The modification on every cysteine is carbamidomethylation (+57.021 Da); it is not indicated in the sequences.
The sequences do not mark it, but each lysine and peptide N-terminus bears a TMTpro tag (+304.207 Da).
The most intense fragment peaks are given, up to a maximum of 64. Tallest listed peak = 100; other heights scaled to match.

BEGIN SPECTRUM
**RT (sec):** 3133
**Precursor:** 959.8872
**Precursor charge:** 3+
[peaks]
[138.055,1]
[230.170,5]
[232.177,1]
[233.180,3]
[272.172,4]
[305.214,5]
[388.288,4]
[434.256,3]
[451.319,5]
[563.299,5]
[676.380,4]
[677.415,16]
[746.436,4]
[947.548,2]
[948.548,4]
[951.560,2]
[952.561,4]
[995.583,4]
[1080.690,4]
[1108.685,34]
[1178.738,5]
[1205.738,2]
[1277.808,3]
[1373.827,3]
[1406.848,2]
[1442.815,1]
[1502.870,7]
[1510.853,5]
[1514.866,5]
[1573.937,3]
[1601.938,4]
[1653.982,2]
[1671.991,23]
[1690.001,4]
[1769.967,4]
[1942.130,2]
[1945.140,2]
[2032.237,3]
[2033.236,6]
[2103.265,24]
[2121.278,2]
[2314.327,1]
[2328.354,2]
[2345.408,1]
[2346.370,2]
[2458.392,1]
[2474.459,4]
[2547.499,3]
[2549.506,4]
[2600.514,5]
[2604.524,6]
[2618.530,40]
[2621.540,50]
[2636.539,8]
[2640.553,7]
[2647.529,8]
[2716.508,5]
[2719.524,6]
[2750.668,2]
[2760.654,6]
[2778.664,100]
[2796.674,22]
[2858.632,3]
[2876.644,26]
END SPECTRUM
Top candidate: EEIKPPAEVKS(+79.97)PEK 0.99
PTMs: phosphorylation on S11; Molecular formula: C102[13C]28H218N21[15N]8O39P; Theoretical neutral mass: 2876.6407 Da; Precursor error: -0.3 ppm; Backbone bonds with an ion: 10 of 13; Protein match: Neurofilament heavy polypeptide (Nefh, P16884); Position in protein: 792-805; Organism: Rattus norvegicus; Precursor neutral mass: 2876.640 Da; Order taken from the database: P6-A7, K10-S11, P12-E13
Assigned peaks:
ion	m/z
intact tag	305.21
b(1)	434.26
y(1)	451.32
b(2)	563.30
b(3)	676.38
y(3)	677.42
y(4)-H3PO4	746.44
a(4)	1080.69
b(4)	1108.69
y(5)-H3PO4	1178.74
b(5)	1205.74
y(6)-H3PO4	1277.81
b(7)	1373.83
y(7)-H3PO4	1406.85
b(8)	1502.87
a(9)	1573.94
b(9)	1601.94
y(10)-H3PO4	1671.99
y(10)	1769.97
b(11)-H3PO4	2103.27

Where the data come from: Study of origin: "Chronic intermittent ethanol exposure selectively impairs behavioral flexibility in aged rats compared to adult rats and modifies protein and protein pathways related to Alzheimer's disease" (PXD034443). Sampled organism(s): Rattus norvegicus. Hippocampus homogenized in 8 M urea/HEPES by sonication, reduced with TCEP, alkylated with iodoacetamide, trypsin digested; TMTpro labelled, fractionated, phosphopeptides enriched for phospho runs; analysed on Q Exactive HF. Experimental condition: material: hippocampus; time: aged (70 weeks old at start); tmt mix: ethanol gavage and water gavage rats; fraction: 22. Proteins were cut into peptides with trypsin. The instrument in this experiment was Q Exactive HF.